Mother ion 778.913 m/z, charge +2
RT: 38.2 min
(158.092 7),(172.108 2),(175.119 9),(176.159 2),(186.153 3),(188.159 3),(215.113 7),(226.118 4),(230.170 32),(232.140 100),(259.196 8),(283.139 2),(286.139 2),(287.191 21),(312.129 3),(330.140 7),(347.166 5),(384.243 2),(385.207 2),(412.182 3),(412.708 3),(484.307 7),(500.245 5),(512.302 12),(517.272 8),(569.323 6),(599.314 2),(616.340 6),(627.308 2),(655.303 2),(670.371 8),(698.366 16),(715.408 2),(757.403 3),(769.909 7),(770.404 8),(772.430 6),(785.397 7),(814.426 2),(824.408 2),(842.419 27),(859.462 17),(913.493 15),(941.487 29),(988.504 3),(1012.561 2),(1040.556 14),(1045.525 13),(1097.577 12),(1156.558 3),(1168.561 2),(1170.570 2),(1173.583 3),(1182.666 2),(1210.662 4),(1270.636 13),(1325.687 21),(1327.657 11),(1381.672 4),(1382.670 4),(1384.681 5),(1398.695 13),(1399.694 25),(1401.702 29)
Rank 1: [+229.1629]-GPQGESGVVGLDGR (confidence 99%)
Modified residues: a TMT 6/10/11-plex tag on the N-terminus
Chemical formula: C62[13C]4H110N19[15N]O23
Protein: Viking, isoform A (vkg, Q9VMV5)
Organism: Drosophila melanogaster
Peak labels:
* 158.092 = y1-17
* 175.119 = y1
* 215.113 = y2-17
* 226.118 = internal-PQ
* 230.170 = whole tag
* 232.140 = y2
* 259.196 = a1
* 283.139 = internal-PQG
* 286.139 = internal-GLD
* 287.191 = b1
* 330.140 = y3-17
* 347.166 = y3
* 384.243 = b2
* 385.207 = internal-VGLD
* 412.182 = internal-PQGE
* 484.307 = a3
* 500.245 = y5-17
* 512.302 = b3
* 517.272 = y5
* 569.323 = b4
* 599.314 = y6-17
* 616.340 = y6
* 627.308 = y13-17(2+)
* 670.371 = a5
* 698.366 = b5
* 715.408 = y7
* 757.403 = a6
* 769.909 = p-18(2+)
* 770.404 = p-17(2+)
* 772.430 = y8
* 785.397 = b6
* 814.426 = a7
* 824.408 = b7-18
* 842.419 = b7
* 859.462 = y9
* 913.493 = a8
* 941.487 = b8
* 988.504 = y10
* 1012.561 = a9
* 1040.556 = b9
* 1045.525 = y11
* 1097.577 = b10
* 1156.558 = y12-17
* 1173.583 = y12
* 1182.666 = a11
* 1210.662 = b11
* 1270.636 = y13
* 1325.687 = b12

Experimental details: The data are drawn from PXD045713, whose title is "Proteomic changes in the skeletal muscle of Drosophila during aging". Sample source (organism): Drosophila melanogaster. Conditions of this sample: run type: fraction series; strain: w1118; material: thorax (skeletal muscle), male; mixed conditions: age 1 week and 8 weeks; fraction: 4. The peptides result from digestion with trypsin. These are HCD spectra acquired on Orbitrap Fusion.